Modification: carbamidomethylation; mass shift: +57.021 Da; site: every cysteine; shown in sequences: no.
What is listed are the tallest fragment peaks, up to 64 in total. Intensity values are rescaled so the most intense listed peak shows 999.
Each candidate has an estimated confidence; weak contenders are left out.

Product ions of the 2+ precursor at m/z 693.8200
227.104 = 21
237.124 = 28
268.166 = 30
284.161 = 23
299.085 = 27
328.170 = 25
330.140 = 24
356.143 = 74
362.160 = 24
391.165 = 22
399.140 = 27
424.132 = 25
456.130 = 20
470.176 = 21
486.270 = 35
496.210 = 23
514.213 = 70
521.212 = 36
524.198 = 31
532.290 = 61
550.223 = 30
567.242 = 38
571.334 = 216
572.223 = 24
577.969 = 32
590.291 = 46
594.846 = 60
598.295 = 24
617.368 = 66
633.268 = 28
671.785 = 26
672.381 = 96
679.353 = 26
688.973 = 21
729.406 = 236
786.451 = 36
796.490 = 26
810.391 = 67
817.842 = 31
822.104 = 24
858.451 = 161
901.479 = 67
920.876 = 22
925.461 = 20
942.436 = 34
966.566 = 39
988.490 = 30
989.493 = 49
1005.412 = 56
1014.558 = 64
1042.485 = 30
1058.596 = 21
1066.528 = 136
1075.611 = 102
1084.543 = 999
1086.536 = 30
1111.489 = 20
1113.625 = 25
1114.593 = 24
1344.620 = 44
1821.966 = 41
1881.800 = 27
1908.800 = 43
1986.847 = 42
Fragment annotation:
227.10: internal EP
356.14: internal EPE
514.21: internal PEEGT
571.33: y4
598.30: y10-H2O²⁺
672.38: y5
729.41: y6
858.45: y7
1066.53: y9-H2O
1084.54: y9
Putative IDs:
  [+42.0106]-MEPEEGTPLWR 99%
Modified residues: acetylation on the N-terminus | Intensity explained: 52% | Bond coverage: 5 of 10 | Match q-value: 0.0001 | Protein: COMM domain-containing protein 8 (COMMD8, Q9NX08) | Position in protein: 1-11 | Neutral mass: 1385.625 Da | Residues the ladder does not order: M1-E2, P3-E4, P8-R11

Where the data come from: Sample organism: Homo sapiens. Proteins were digested with trypsin. What were the spectra measured on? timsTOF Pro. These are deconvoluted peaks, so an ion of higher charge, the precursor included, can appear at its 1+ m/z.